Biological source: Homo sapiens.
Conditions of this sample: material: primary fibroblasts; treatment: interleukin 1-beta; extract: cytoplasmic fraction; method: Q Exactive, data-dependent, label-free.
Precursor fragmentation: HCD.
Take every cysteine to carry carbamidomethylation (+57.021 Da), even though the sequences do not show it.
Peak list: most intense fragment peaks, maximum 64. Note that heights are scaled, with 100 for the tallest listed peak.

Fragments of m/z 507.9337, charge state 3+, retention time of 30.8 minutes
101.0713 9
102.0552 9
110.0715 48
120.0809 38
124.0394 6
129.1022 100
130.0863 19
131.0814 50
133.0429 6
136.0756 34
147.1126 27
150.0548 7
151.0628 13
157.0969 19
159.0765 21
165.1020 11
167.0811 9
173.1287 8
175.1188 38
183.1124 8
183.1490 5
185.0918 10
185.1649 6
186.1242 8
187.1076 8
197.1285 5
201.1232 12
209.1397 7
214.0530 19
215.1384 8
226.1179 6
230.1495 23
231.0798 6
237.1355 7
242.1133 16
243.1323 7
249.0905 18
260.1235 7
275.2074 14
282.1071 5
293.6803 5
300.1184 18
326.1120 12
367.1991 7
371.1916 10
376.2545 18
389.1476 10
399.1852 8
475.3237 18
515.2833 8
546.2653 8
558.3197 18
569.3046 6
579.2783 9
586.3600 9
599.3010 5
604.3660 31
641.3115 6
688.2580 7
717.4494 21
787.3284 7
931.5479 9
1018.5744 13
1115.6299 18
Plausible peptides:
1. SATM(+15.99)PSDVLEVTKK: confident
Modified residues: oxidation on M4 | Molecular formula: C64H112N16O24S | Precursor mass error: +2.4 ppm | Organism: Homo sapiens | Precursor neutral mass: 1520.779 Da | Order not shown by the fragments: S1-A2, D7-V8
Annotated peaks: 102.0552 -> imm E; 129.1022 -> y1-H2O; 130.0863 -> y1-NH3; 131.0814 -> a2; 147.1126 -> y1; 159.0765 -> b2; 242.1133 -> b3-H2O; 260.1235 -> b3; 275.2074 -> y2; 282.1071 -> internal PSD-H2O; 293.6803 -> y5-H2O^2+; 300.1184 -> internal PSD; 376.2545 -> y3; 389.1476 -> b4-H2O; 399.1852 -> internal PSDV; 475.3237 -> y4; 558.3197 -> y10^2+; 586.3600 -> y5-H2O; 604.3660 -> y5; 641.3115 -> internal PSDVLE; 688.2580 -> b7-H2O; 717.4494 -> y6; 787.3284 -> b8-H2O; 931.5479 -> y8; 1018.5744 -> y9; 1115.6299 -> y10